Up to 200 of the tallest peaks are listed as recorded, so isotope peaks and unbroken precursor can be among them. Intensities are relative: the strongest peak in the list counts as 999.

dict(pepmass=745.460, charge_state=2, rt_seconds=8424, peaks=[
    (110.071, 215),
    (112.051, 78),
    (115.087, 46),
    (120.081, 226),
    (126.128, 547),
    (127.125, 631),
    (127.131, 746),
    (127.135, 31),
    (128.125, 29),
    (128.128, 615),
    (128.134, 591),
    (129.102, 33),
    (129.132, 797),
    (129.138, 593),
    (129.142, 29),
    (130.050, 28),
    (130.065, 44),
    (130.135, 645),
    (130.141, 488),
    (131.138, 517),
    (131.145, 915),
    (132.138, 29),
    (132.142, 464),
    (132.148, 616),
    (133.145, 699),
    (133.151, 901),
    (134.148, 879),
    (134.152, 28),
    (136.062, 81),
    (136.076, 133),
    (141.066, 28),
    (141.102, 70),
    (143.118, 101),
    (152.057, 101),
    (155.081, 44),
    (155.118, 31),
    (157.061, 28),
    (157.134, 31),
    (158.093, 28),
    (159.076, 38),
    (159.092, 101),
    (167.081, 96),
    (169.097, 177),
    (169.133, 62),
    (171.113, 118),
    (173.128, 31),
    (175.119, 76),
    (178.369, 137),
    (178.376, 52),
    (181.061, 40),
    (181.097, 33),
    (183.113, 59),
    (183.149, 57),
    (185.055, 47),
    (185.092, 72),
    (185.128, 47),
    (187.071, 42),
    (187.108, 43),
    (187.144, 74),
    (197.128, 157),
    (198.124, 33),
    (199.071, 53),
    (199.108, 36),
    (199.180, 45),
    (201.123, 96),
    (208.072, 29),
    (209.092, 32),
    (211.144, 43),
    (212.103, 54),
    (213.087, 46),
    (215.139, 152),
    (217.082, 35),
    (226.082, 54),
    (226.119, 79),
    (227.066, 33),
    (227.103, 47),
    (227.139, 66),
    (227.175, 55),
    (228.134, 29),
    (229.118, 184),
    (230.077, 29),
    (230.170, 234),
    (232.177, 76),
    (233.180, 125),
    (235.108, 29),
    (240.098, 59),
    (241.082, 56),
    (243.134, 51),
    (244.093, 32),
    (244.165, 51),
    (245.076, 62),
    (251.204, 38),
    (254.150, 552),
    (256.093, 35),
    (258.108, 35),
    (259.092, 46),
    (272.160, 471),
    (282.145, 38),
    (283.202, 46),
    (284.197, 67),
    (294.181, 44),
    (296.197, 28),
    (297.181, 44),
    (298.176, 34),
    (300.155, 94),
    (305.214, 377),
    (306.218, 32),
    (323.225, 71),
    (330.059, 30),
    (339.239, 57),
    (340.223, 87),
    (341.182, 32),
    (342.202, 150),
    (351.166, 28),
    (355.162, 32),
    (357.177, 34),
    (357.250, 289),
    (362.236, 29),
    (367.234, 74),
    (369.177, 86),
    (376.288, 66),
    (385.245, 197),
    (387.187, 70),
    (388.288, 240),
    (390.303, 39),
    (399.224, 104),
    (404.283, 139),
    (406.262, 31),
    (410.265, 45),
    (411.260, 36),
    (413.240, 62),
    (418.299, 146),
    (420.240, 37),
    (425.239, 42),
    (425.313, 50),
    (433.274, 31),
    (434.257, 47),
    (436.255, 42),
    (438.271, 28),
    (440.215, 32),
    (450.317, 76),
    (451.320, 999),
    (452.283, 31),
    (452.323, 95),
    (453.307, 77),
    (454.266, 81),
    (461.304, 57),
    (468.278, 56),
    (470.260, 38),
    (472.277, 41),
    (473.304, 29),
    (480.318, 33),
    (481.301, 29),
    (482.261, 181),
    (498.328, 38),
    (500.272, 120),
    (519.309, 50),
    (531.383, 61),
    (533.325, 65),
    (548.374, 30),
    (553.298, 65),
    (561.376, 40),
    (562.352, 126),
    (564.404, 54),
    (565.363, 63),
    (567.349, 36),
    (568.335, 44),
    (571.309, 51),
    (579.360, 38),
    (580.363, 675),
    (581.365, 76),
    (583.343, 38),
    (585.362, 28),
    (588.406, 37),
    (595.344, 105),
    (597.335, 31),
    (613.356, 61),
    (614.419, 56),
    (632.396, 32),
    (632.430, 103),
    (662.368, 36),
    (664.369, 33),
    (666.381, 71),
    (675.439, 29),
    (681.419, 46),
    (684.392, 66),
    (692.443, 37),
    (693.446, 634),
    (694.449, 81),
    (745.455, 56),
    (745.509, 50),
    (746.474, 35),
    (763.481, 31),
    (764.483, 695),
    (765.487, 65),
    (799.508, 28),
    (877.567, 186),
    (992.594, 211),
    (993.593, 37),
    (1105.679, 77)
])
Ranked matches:
1. LTGLLDLALEK[TMTpro] [0.99]
Mods: a TMTpro tag on K11
Formula: C62[13C]7H121N13[15N]2O20
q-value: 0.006
Observed mass: 1488.905 Da
Fragment assignments: [(126.13, "reporter"), (127.13, "reporter"), (127.13, "reporter"), (127.14, "reporter"), (128.13, "reporter"), (128.13, "reporter"), (128.13, "reporter"), (129.13, "reporter"), (129.14, "reporter"), (129.14, "reporter"), (130.14, "reporter"), (130.14, "reporter"), (131.14, "reporter"), (131.15, "reporter"), (132.14, "reporter"), (132.14, "reporter"), (132.15, "reporter"), (133.15, "reporter"), (133.15, "reporter"), (134.15, "reporter"), (134.15, "reporter"), (141.07, "int(TG-H2O)"), (143.12, "int(GL-CO)"), (157.13, "int(LA-CO)"), (159.08, "int(TG)"), (171.11, "int(GL)"), (185.13, "int(LA)"), (187.14, "a2"), (197.13, "b2-H2O"), (199.18, "int(LL-CO)"), (201.12, "int(LD-CO)"), (215.14, "b2"), (227.18, "int(LL)"), (229.12, "int(LD)"), (243.13, "int(LE)"), (244.17, "a3"), (254.15, "b3-H2O"), (272.16, "b3"), (284.20, "int(GLL)"), (300.16, "int(DLA)"), (305.21, "tag ion"), (306.22, "tag ion M+1"), (342.20, "int(LLD)"), (357.25, "a4"), (367.23, "b4-H2O"), (385.25, "b4"), (399.22, "int(GLLD)"), (413.24, "int(LDLA)"), (451.32, "y1"), (452.32, "y1 M+1"), (480.32, "b5-H2O"), (498.33, "b5"), (562.35, "y2-H2O"), (580.36, "y2"), (581.37, "y2 M+1"), (585.36, "a6"), (595.34, "b6-H2O"), (613.36, "b6"), (675.44, "y3-H2O"), (693.45, "y3"), (694.45, "y3 M+1"), (746.47, "y4-H2O"), (764.48, "y4"), (765.49, "y4 M+1"), (877.57, "y5"), (992.59, "y6"), (993.59, "y6 M+1"), (1105.68, "y7")]

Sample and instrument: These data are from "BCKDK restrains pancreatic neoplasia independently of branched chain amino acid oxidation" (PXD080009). This one is from Mus musculus. Sample conditions: material: pancreas tissue; extract: phosphopeptide enrichment (Fe-NTA). The peptides result from digestion with trypsin. Recorded with HCD fragmentation (instrument: Orbitrap Fusion Lumos).